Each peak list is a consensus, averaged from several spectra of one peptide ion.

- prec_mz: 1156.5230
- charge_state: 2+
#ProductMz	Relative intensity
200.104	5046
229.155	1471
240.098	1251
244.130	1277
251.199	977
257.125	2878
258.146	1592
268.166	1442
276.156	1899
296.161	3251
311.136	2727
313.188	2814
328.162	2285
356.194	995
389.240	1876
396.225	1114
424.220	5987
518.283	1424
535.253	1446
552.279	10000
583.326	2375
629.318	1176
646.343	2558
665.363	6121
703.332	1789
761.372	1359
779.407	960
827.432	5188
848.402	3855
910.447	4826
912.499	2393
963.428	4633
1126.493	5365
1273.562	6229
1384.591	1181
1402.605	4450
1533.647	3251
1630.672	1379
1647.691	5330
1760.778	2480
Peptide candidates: {"Q(-17.03)LAQQLNMEFYDSDQEIEK": "secure"}
Modified residues: cyclisation to pyroglutamate on Q1 | Chemical formula: C100H150N24O37S | Intensity explained: 86% | Backbone bonds with an ion: 15 of 18 | From protein: Shikimate kinase 1 (aroK, P0A6D7)
Labelled peaks: 552.279 (b5+), 1273.562 (y10+), 665.363 (b6+), 424.220 (b4+), 1126.493 (y9+), 1647.691 (y13+), 200.104 (AQ internal), 910.447 (b8+), 963.428 (y8+), 1402.605 (y11+), 848.402 (y7+), 296.161 (b3+), 1533.647 (y12+), 257.125 (QQ internal), 313.188 (LAQ internal), 311.136 (FY internal), 646.343 (y5+), 1760.778 (y14+), 328.162 (AQQ internal), 276.156 (y2+), 389.240 (y3+), 258.146 (y2-H2O+), 535.253 (b5-NH3+), 268.166 (a3+), 518.283 (y4+), 1630.672 (y13-NH3+), 761.372 (y6+), 1384.591 (y11-H2O+), 629.318 (y5-NH3+), 396.225 (a4+), 356.194 (QLN internal), 779.407 (b7+)

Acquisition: Species: Escherichia coli. These are HCD spectra.